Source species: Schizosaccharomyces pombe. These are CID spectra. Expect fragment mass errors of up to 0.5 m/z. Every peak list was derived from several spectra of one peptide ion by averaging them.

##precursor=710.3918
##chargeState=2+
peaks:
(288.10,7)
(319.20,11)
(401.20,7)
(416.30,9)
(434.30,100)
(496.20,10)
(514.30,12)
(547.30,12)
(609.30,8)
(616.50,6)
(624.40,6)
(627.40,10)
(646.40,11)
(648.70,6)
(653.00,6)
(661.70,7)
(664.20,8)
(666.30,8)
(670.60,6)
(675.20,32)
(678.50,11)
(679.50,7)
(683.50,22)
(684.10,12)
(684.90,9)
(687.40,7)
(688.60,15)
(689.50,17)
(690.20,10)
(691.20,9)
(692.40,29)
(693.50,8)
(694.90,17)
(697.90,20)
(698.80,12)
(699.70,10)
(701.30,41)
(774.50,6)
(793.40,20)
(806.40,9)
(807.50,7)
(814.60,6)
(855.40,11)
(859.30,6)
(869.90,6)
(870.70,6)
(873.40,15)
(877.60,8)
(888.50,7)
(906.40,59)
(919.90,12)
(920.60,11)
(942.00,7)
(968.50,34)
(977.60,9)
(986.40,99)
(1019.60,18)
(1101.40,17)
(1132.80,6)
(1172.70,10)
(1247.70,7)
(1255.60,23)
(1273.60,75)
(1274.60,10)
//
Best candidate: TADLILM[Oxidation]VLDATK - 99%
PTMs: oxidation on M7 | Elemental formula: C62H110N14O21S | Calculated monoisotopic mass: 1418.7691 Da | Cleavages seen: 11 of 12 | Source protein: GTP-binding protein 1 (gtp1, P32235) | Residues the ladder does not order: T1-A2
Fragment matches: 288.10 (b3), 319.20 (y3), 401.20 (b4), 416.30 (y4-H2O), 434.30 (y4), 496.20 (b5-H2O), 514.30 (b5), 547.30 (y5), 609.30 (b6-H2O), 624.40 (y11^2+), 627.40 (b6), 646.40 (y6), 701.30 (parent-H2O^2+), 774.50 (b7), 793.40 (y7), 855.40 (b8-H2O), 873.40 (b8), 888.50 (y8-H2O), 906.40 (y8), 968.50 (b9-H2O), 986.40 (b9), 1019.60 (y9), 1101.40 (b10), 1132.80 (y10), 1172.70 (b11), 1247.70 (y11), 1255.60 (b12-H2O), 1273.60 (b12), 1274.60 (b12 iso1)